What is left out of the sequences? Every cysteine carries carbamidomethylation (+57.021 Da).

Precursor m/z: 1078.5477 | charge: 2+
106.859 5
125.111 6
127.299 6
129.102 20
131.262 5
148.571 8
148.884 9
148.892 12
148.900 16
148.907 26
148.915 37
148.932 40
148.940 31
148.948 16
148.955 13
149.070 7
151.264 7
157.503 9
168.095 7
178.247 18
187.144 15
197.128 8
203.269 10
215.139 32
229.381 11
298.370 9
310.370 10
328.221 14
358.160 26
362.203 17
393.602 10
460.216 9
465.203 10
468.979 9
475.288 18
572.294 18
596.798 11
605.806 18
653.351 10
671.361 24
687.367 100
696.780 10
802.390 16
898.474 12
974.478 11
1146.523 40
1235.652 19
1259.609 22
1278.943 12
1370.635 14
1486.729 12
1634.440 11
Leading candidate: TLIEDVVQLGNATDPDINTK (90%)
Modified residues: none | Molecular formula: C92H154N24O35 | Bonds covered: 9 of 19 | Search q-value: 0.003
Matched peaks: y1-H2O (129.102), a2 (187.144), b2-H2O (197.128), b2 (215.139), b3 (328.221), int. IED (358.160), y3 (362.203), y4 (475.288), b5 (572.294), b6-H2O (653.351), b6 (671.361), y6 (687.367), y7 (802.390), y9 (974.478), b12-H2O (1235.652)

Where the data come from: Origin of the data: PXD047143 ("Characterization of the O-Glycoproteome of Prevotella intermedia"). The sample comes from Prevotella intermedia ATCC 25611 = DSM 20706. The sample: strain: ATCC 25611. Protease for the digest: trypsin. The mass spectrometer used for acquisition was Orbitrap Fusion Lumos.